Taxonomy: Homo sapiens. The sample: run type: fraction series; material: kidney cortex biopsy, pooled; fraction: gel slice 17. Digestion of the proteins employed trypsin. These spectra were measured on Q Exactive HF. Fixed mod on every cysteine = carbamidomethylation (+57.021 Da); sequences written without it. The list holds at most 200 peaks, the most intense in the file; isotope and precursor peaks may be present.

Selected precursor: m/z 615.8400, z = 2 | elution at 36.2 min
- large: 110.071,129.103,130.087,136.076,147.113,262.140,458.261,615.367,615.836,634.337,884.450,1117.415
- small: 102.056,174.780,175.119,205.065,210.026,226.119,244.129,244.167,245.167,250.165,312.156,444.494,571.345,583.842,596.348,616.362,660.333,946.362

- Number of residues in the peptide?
  A total of 11 residues.

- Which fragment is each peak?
  y1-H2O at 129.103, y1-NH3 at 130.087, y1 at 147.113, b2 at 205.065, y2-H2O at 244.129, y2 at 262.140, internal-PVD at 312.156, y4 at 458.261, y5 at 571.345, prec-CH4SO^2 at 583.842, b6 at 660.333

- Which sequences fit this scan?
  M[Oxidation]GVDKIIPVDK
Assignment confidence: 99%
Alternatives: nothing close